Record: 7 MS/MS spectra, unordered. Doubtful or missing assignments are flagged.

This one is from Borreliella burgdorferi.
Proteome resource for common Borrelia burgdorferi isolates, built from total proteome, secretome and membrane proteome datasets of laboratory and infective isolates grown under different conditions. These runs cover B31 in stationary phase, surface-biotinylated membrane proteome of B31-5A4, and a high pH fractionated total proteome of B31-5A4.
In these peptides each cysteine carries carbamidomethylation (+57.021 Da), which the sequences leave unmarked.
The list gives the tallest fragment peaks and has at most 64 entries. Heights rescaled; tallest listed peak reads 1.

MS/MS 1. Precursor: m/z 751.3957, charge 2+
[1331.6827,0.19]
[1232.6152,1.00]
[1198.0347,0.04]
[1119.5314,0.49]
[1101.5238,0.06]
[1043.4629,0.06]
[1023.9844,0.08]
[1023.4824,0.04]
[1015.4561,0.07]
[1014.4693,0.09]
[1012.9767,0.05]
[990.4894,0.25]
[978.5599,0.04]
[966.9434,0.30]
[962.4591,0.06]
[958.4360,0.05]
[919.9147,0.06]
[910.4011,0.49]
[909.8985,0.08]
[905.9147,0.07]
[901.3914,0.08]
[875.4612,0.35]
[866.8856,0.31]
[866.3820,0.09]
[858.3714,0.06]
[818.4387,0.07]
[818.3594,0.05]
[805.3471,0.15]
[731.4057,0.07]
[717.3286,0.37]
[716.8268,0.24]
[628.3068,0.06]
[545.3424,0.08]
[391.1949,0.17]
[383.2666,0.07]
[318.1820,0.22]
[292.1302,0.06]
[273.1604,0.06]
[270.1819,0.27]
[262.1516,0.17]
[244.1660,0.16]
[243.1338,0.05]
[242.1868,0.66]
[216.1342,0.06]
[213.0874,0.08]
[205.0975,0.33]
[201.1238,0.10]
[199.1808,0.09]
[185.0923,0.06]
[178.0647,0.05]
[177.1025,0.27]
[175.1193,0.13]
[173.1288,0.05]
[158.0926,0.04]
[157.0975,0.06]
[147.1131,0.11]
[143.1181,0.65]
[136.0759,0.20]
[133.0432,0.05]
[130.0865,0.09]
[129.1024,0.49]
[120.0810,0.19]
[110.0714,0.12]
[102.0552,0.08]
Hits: no reliable match
Neutral mass: 1500.777 Da

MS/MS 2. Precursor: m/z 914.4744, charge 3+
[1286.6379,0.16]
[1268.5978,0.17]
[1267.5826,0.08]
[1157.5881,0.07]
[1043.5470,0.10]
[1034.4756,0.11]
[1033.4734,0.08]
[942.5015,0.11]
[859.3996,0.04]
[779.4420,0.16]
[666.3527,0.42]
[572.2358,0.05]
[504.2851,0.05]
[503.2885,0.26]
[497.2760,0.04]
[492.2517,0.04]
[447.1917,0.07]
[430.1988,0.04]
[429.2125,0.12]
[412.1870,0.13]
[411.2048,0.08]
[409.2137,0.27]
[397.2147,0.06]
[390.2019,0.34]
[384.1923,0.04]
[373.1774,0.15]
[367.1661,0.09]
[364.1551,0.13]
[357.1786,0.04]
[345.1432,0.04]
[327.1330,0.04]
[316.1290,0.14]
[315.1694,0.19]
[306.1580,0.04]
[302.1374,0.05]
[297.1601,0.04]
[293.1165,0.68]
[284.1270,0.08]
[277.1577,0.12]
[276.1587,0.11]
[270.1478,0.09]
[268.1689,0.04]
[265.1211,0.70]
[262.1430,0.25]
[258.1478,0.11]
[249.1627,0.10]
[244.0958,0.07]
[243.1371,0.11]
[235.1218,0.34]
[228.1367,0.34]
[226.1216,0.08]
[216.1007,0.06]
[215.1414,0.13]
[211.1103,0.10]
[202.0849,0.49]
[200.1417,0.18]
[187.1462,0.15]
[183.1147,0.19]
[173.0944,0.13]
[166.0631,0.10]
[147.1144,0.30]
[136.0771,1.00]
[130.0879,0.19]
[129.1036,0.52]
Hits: no peptide assigned
Neutral mass: 2740.401 Da

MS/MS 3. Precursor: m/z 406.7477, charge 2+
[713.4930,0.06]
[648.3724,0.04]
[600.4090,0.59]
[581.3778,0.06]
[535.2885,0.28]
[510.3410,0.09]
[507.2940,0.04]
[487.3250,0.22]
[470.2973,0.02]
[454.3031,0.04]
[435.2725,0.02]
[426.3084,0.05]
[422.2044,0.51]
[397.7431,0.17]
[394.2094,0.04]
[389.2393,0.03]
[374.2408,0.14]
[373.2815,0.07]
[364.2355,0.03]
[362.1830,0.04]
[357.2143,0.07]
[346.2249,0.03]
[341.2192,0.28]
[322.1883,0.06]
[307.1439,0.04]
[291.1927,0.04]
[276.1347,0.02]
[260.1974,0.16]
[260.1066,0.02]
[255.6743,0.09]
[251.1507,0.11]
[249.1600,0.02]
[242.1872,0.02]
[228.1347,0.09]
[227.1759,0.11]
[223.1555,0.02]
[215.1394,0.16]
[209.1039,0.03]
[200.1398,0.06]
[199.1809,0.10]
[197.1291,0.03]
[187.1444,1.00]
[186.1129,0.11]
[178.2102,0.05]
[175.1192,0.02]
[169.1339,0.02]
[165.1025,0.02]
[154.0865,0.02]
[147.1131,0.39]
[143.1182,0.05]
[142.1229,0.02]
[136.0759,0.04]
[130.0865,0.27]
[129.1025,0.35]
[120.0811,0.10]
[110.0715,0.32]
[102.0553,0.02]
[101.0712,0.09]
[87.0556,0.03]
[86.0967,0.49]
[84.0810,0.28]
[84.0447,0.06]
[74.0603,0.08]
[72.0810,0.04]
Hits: {"PN[Deamidated]INIIK": "secure"}
PTMs: deamidation on N2; Calculated mass: 811.4804 Da; Precursor mass error: +0.6 ppm; Matched intensity: 58%; Bond coverage: 5 of 6; Neutral mass: 811.481 Da; Order taken from the database: P1-N2
Peak annotations:
[713.4930,0.06] "unknown"
[648.3724,0.04] "b6-H2O"
[600.4090,0.59] "y5"
[581.3778,0.06] "unknown"
[535.2885,0.28] "b5-H2O"
[510.3410,0.09] "unknown"
[507.2940,0.04] "unknown"
[487.3250,0.22] "y4"
[470.2973,0.02] "y4-NH3"
[454.3031,0.04] "INII internal"
[435.2725,0.02] "unknown"
[426.3084,0.05] "unknown"
[422.2044,0.51] "b4-H2O"
[397.7431,0.17] "precursor-H2O++"
[394.2094,0.04] "unknown"
[389.2393,0.03] "unknown"
[374.2408,0.14] "unknown"
[373.2815,0.07] "y3"
[364.2355,0.03] "unknown"
[362.1830,0.04] "unknown"
[357.2143,0.07] "unknown"
[346.2249,0.03] "unknown"
[341.2192,0.28] "INI internal"
[322.1883,0.06] "unknown"
[307.1439,0.04] "unknown"
[291.1927,0.04] "unknown"
[276.1347,0.02] "unknown"
[260.1974,0.16] "y2"
[260.1066,0.02] "unknown"
[255.6743,0.09] "unknown"
[251.1507,0.11] "unknown"
[249.1600,0.02] "unknown"
[242.1872,0.02] "y2-H2O"
[228.1347,0.09] "IN internal"
[227.1759,0.11] "II internal"
[223.1555,0.02] "unknown"
[215.1394,0.16] "unknown"
[209.1039,0.03] "unknown"
[200.1398,0.06] "IN-CO internal"
[199.1809,0.10] "II-CO internal"
[197.1291,0.03] "unknown"
[187.1444,1.00] "unknown"
[186.1129,0.11] "unknown"
[178.2102,0.05] "unknown"
[175.1192,0.02] "unknown"
[169.1339,0.02] "unknown"
[165.1025,0.02] "unknown"
[154.0865,0.02] "unknown"
[147.1131,0.39] "y1"
[143.1182,0.05] "unknown"
[142.1229,0.02] "unknown"
[136.0759,0.04] "unknown"
[130.0865,0.27] "y1-NH3"
[129.1025,0.35] "y1-H2O"
[120.0811,0.10] "unknown"
[110.0715,0.32] "unknown"
[102.0553,0.02] "unknown"
[101.0712,0.09] "unknown"
[87.0556,0.03] "imm. N"
[86.0967,0.49] "imm. L/I"
[84.0810,0.28] "imm. K-NH3"
[84.0447,0.06] "unknown"
[74.0603,0.08] "unknown"
[72.0810,0.04] "unknown"

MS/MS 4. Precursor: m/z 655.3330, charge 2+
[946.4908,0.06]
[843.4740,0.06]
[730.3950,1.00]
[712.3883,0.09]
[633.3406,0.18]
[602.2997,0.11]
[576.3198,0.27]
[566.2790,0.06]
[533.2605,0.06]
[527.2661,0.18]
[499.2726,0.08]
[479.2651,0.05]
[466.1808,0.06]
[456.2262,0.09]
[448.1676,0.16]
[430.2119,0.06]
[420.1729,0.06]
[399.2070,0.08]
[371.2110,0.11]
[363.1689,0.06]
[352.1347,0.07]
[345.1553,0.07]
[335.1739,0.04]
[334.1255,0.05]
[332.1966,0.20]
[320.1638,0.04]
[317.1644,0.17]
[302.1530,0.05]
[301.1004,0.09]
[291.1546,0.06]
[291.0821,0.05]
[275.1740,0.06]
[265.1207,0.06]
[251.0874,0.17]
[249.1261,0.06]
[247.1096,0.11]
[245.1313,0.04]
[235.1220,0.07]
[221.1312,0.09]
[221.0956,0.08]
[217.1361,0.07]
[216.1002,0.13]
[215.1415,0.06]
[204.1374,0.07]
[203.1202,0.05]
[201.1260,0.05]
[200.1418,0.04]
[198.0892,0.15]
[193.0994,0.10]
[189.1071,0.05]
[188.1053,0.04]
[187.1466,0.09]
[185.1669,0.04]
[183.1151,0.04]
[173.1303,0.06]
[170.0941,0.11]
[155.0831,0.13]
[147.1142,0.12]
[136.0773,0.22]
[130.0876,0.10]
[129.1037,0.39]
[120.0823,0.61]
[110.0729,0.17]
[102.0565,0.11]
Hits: {"GTFCIPGPFGAGK isolated at M+1": "secure"}
PTMs: only the fixed ones; Calculated mass: 1307.6332 Da; Matched intensity: 56%; Bond coverage: 9 of 12; Neutral mass: 1308.651 Da (M+1 peak); Order taken from the database: G1-C4
Peak annotations:
[946.4908,0.06] "unknown"
[843.4740,0.06] "y9"
[730.3950,1.00] "y8"
[712.3883,0.09] "unknown"
[633.3406,0.18] "y7"
[602.2997,0.11] "unknown"
[576.3198,0.27] "y6"
[566.2790,0.06] "unknown"
[533.2605,0.06] "unknown"
[527.2661,0.18] "PGPFGA internal"
[499.2726,0.08] "unknown"
[479.2651,0.05] "y5"
[466.1808,0.06] "b4"
[456.2262,0.09] "PGPFG internal"
[448.1676,0.16] "b4-H2O"
[430.2119,0.06] "PFGAG internal"
[420.1729,0.06] "unknown"
[399.2070,0.08] "PGPF internal"
[371.2110,0.11] "unknown"
[363.1689,0.06] "unknown"
[352.1347,0.07] "unknown"
[345.1553,0.07] "unknown"
[335.1739,0.04] "unknown"
[334.1255,0.05] "unknown"
[332.1966,0.20] "y4"
[320.1638,0.04] "unknown"
[317.1644,0.17] "unknown"
[302.1530,0.05] "GPF internal"
[301.1004,0.09] "unknown"
[291.1546,0.06] "unknown"
[291.0821,0.05] "unknown"
[275.1740,0.06] "y3"
[265.1207,0.06] "unknown"
[251.0874,0.17] "unknown"
[249.1261,0.06] "TF internal"
[247.1096,0.11] "unknown"
[245.1313,0.04] "PF internal"
[235.1220,0.07] "unknown"
[221.1312,0.09] "TF-CO internal"
[221.0956,0.08] "unknown"
[217.1361,0.07] "PF-CO internal"
[216.1002,0.13] "unknown"
[215.1415,0.06] "unknown"
[204.1374,0.07] "y2"
[203.1202,0.05] "unknown"
[201.1260,0.05] "unknown"
[200.1418,0.04] "unknown"
[198.0892,0.15] "unknown"
[193.0994,0.10] "unknown"
[189.1071,0.05] "unknown"
[188.1053,0.04] "unknown"
[187.1466,0.09] "unknown"
[185.1669,0.04] "unknown"
[183.1151,0.04] "unknown"
[173.1303,0.06] "unknown"
[170.0941,0.11] "unknown"
[155.0831,0.13] "PG internal"
[147.1142,0.12] "y1"
[136.0773,0.22] "unknown"
[130.0876,0.10] "y1-NH3"
[129.1037,0.39] "y1-H2O"
[120.0823,0.61] "imm. F"
[110.0729,0.17] "unknown"
[102.0565,0.11] "unknown"

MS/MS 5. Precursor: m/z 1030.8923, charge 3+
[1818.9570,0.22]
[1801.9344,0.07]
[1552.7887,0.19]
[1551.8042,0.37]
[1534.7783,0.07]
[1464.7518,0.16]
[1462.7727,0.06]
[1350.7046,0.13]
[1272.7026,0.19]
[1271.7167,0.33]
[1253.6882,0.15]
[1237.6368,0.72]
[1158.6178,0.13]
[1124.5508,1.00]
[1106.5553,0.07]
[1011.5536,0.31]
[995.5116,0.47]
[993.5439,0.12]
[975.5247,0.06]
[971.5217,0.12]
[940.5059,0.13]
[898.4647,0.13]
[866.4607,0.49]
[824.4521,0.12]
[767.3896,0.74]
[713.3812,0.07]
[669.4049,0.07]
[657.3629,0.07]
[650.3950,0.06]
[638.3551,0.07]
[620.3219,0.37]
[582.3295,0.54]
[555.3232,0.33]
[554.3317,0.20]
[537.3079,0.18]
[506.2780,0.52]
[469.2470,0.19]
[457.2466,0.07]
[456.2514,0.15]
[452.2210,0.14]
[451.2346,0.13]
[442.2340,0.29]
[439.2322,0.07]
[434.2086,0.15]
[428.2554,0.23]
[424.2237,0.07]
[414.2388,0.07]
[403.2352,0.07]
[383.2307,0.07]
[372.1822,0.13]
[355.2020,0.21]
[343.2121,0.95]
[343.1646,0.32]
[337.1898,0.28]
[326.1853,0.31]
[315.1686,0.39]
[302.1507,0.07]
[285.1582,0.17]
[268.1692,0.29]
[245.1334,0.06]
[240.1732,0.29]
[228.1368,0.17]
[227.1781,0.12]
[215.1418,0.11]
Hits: no peptide assigned
Neutral mass: 3089.655 Da

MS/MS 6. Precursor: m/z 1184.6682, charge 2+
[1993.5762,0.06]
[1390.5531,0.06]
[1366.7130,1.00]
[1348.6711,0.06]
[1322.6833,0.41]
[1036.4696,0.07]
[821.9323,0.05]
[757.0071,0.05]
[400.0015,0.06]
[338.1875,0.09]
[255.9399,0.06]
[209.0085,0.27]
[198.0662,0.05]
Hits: unknown
Neutral mass: 2367.322 Da

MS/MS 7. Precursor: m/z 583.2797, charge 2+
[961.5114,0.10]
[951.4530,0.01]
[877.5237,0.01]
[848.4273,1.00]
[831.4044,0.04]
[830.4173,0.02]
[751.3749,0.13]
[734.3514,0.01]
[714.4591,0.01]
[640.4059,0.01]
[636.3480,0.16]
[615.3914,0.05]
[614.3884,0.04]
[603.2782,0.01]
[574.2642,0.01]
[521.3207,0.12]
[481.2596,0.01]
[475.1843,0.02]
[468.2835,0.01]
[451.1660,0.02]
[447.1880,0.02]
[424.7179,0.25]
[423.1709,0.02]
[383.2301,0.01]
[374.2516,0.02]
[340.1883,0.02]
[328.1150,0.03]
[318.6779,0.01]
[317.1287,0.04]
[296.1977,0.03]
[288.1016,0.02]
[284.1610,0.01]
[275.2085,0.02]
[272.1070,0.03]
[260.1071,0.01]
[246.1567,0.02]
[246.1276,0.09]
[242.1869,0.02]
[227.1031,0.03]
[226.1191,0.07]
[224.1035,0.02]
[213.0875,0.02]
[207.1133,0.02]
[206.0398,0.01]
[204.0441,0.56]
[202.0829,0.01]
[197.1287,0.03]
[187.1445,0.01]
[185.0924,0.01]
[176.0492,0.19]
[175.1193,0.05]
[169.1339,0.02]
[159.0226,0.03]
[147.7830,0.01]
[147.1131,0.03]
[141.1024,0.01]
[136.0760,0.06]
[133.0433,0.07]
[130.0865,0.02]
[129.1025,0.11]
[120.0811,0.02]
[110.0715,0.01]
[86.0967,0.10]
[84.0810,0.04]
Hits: {"[Acetyl]-CIPDDFKAR isolated at M+2": "probable"}
PTMs: acetylation on the N-terminus; Calculated mass: 1162.5441 Da; Matched intensity: 56%; Bond coverage: 8 of 8; Neutral mass: 1164.545 Da (M+2 peak); Order taken from the database: none
Peak annotations:
[961.5114,0.10] "y8"
[951.4530,0.01] "unknown"
[877.5237,0.01] "unknown"
[848.4273,1.00] "y7"
[831.4044,0.04] "y7-NH3"
[830.4173,0.02] "y7-H2O"
[751.3749,0.13] "y6"
[734.3514,0.01] "y6-NH3"
[714.4591,0.01] "unknown"
[640.4059,0.01] "unknown"
[636.3480,0.16] "y5"
[615.3914,0.05] "unknown"
[614.3884,0.04] "unknown"
[603.2782,0.01] "PDDFK internal"
[574.2642,0.01] "unknown"
[521.3207,0.12] "y4"
[481.2596,0.01] "y8++"
[475.1843,0.02] "PDDF internal"
[468.2835,0.01] "unknown"
[451.1660,0.02] "unknown"
[447.1880,0.02] "unknown"
[424.7179,0.25] "y7++"
[423.1709,0.02] "unknown"
[383.2301,0.01] "unknown"
[374.2516,0.02] "y3"
[340.1883,0.02] "unknown"
[328.1150,0.03] "PDD internal"
[318.6779,0.01] "y5++"
[317.1287,0.04] "unknown"
[296.1977,0.03] "unknown"
[288.1016,0.02] "unknown"
[284.1610,0.01] "unknown"
[275.2085,0.02] "unknown"
[272.1070,0.03] "unknown"
[260.1071,0.01] "unknown"
[246.1567,0.02] "y2"
[246.1276,0.09] "unknown"
[242.1869,0.02] "unknown"
[227.1031,0.03] "unknown"
[226.1191,0.07] "unknown"
[224.1035,0.02] "unknown"
[213.0875,0.02] "PD internal"
[207.1133,0.02] "unknown"
[206.0398,0.01] "unknown"
[204.0441,0.56] "unknown"
[202.0829,0.01] "unknown"
[197.1287,0.03] "unknown"
[187.1445,0.01] "unknown"
[185.0924,0.01] "PD-CO internal"
[176.0492,0.19] "unknown"
[175.1193,0.05] "y1"
[169.1339,0.02] "unknown"
[159.0226,0.03] "unknown"
[147.7830,0.01] "unknown"
[147.1131,0.03] "unknown"
[141.1024,0.01] "unknown"
[136.0760,0.06] "unknown"
[133.0433,0.07] "imm. C(cam)"
[130.0865,0.02] "unknown"
[129.1025,0.11] "unknown"
[120.0811,0.02] "imm. F"
[110.0715,0.01] "unknown"
[86.0967,0.10] "imm. L/I"
[84.0810,0.04] "imm. K-NH3"